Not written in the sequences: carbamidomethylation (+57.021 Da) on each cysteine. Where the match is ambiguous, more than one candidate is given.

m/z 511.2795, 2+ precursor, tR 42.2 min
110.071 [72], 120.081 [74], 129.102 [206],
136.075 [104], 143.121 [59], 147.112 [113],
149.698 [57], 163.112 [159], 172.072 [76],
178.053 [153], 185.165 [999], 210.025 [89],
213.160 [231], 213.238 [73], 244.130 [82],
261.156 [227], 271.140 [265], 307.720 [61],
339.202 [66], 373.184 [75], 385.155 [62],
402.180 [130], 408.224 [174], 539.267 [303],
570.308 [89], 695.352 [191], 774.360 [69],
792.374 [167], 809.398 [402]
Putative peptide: VLNGVMFNK (prob. 99%)
Mods: none | Elemental formula: C46H76N12O12S | Calculated monoisotopic mass: 1020.5426 Da | Precursor mass error: +1.8 ppm | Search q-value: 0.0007 | Order not shown by the fragments: V1-L2, G4-V5
Explained peaks:
110.071 [72] (?), 120.081 [74] (imm(F)), 129.102 [206] (y1-H2O),
136.075 [104] (?), 143.121 [59] (?), 147.112 [113] (y1),
149.698 [57] (?), 163.112 [159] (?), 172.072 [76] (internal NG),
178.053 [153] (?), 185.165 [999] (a2), 210.025 [89] (?),
213.160 [231] (b2), 213.238 [73] (?), 244.130 [82] (y2-NH3),
261.156 [227] (y2), 271.140 [265] (internal NGV), 307.720 [61] (?),
339.202 [66] (?), 373.184 [75] (?), 385.155 [62] (?),
402.180 [130] (internal NGVM), 408.224 [174] (y3), 539.267 [303] (y4),
570.308 [89] (?), 695.352 [191] (y6), 774.360 [69] (?),
792.374 [167] (y7-NH3), 809.398 [402] (y7)

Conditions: The digestion used trypsin. For these measurements the instrument was Q Exactive and fragmentation was done by HCD.